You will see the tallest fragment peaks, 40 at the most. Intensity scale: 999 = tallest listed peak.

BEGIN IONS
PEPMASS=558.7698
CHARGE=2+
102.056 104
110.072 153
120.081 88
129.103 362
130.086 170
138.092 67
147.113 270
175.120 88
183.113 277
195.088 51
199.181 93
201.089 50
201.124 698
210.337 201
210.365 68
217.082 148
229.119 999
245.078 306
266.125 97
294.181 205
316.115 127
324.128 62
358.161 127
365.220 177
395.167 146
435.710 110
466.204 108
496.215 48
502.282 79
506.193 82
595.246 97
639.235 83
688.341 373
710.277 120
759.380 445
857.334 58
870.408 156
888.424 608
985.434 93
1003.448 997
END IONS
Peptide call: IDEAEGHAFK
Match confidence: 0.99
Also possible: none
Formula: C49H73N13O17; Explained intensity: 83%; Bonds covered: 8 of 9; Source protein: tRNA uridine(34) hydroxylase (trhO, O31457); Position in protein: 77-86; Protein's organism: Bacillus subtilis
Peaks accounted for:
| m/z | ion |
|---|---|
| 102.056 | imm(E) |
| 110.072 | imm(H) |
| 120.081 | imm(F) |
| 129.103 | y1-H2O |
| 130.086 | y1-NH3 |
| 147.113 | y1 |
| 195.088 | int. GH |
| 201.124 | a2 |
| 217.082 | int. DE-CO |
| 229.119 | b2 |
| 245.078 | int. DE |
| 266.125 | int. GHA |
| 294.181 | y2 |
| 316.115 | int. DEA |
| 324.128 | int. EGH |
| 358.161 | b3 |
| 365.220 | y3 |
| 395.167 | int. AEGH |
| 435.710 | y8-H2O(2+) |
| 502.282 | y4 |
| 688.341 | y6 |
| 759.380 | y7 |
| 870.408 | y8-H2O |
| 888.424 | y8 |
| 985.434 | y9-H2O |
| 1003.448 | y9 |

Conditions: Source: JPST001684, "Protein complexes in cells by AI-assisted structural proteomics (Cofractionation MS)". Species of origin: Bacillus subtilis subsp. subtilis str. 168. The sample: strain: 168. Digested with trypsin. The experiment used Q Exactive as its mass spectrometer.